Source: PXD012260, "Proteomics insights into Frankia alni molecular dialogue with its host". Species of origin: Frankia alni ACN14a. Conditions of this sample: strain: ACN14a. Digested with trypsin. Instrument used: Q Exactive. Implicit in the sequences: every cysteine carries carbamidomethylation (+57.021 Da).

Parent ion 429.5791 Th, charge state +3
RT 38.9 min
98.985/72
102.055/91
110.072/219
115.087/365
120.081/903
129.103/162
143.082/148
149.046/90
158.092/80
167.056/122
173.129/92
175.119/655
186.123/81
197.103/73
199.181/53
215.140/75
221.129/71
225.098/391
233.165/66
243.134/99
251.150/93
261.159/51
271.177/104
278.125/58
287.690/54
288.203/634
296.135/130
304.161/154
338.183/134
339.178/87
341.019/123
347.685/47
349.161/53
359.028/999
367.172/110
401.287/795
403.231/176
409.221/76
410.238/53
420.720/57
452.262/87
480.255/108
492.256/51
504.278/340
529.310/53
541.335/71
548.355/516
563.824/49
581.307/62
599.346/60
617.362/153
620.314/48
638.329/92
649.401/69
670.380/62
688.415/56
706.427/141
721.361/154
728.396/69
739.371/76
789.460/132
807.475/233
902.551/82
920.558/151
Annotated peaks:
mz,ion
110.07,H immonium
115.09,a2
120.08,F immonium
143.08,b2
158.09,y1-NH3
175.12,y1
197.10,internal SH-CO
215.14,internal LT
225.10,internal SH
233.17,internal FL-CO
251.15,internal HL
261.16,internal FL
271.18,y2-NH3
278.13,internal ASH-H2O
288.20,y2
296.14,internal ASH
338.18,internal SHL
339.18,a4
349.16,b4-H2O
367.17,b4
401.29,y3
409.22,internal ASHL
452.26,y8-NH3^2+
480.26,b5
529.31,y9^2+
548.36,y4
563.82,y10-H2O^2+
581.31,b6
599.35,y11-H2O^2+
620.31,b7-H2O
638.33,b7
649.40,y5
688.42,y6-H2O
706.43,y6
721.36,b8-H2O
739.37,b8
789.46,y7-H2O
807.48,y7
902.55,y8-H2O
920.56,y8
Interpretation: AASHLTGTFLLR
Probability correct: 99%
Alternatives: -
Calculated mass: 1285.7143 Da; Backbone bonds with an ion: 10 of 11; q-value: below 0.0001; Source protein: Orotate phosphoribosyltransferase (pyrE, Q0RRU5); Species: Frankia alni; Neutral mass: 1285.715 Da; Residues whose order the peaks leave open: none